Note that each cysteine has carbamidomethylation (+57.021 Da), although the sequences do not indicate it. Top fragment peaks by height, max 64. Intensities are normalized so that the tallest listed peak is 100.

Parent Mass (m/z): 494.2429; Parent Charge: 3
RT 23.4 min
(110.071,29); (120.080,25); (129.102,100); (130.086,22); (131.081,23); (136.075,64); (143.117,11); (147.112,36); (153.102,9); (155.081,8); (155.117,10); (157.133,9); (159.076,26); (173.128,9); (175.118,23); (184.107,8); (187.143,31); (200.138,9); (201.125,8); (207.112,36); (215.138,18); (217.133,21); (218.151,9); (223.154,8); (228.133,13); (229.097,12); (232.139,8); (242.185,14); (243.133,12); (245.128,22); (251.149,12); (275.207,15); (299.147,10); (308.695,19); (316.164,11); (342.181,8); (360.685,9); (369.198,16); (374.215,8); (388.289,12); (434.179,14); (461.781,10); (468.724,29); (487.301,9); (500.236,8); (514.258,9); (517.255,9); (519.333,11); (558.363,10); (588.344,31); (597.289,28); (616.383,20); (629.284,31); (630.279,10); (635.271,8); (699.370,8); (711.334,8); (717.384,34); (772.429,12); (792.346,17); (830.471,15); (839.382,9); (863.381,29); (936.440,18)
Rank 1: AGTPFAPGANPMHGR
Certainty: near certain, 99%
Competing matches: none
PTMs: none; Theoretical neutral mass: 1479.7041 Da; Error: +1.9 ppm; Order taken from the database: A1-A6, G8-A9
Fragment matches:
(110.071,29) = Imm-H; (120.080,25) = Imm-F; (129.102,100) = ?; (130.086,22) = ?; (131.081,23) = ?; (136.075,64) = ?; (143.117,11) = ?; (147.112,36) = ?; (153.102,9) = ?; (155.081,8) = ?; (155.117,10) = ?; (157.133,9) = ?; (159.076,26) = ?; (173.128,9) = ?; (175.118,23) = y1; (184.107,8) = ?; (187.143,31) = ?; (200.138,9) = ?; (201.125,8) = ?; (207.112,36) = ?; (215.138,18) = ?; (217.133,21) = ?; (218.151,9) = ?; (223.154,8) = ?; (228.133,13) = ?; (229.097,12) = ?; (232.139,8) = y2; (242.185,14) = ?; (243.133,12) = ?; (245.128,22) = ?; (251.149,12) = ?; (275.207,15) = ?; (299.147,10) = y5(2+); (308.695,19) = ?; (316.164,11) = ?; (342.181,8) = ?; (360.685,9) = ?; (369.198,16) = y3; (374.215,8) = ?; (388.289,12) = ?; (434.179,14) = ?; (461.781,10) = ?; (468.724,29) = y9(2+); (487.301,9) = ?; (500.236,8) = y4; (514.258,9) = ?; (517.255,9) = ?; (519.333,11) = ?; (558.363,10) = ?; (588.344,31) = ?; (597.289,28) = y5; (616.383,20) = ?; (629.284,31) = ?; (630.279,10) = ?; (635.271,8) = ?; (699.370,8) = ?; (711.334,8) = y6; (717.384,34) = ?; (772.429,12) = ?; (792.346,17) = ?; (830.471,15) = ?; (839.382,9) = y8; (863.381,29) = ?; (936.440,18) = y9

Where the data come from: The sample: organism: human gut metagenome; material: feces (ex vivo cultured gut microbiota). Proteolytic enzyme: trypsin. MS/MS on Orbitrap Exploris 480, fragmentation by HCD.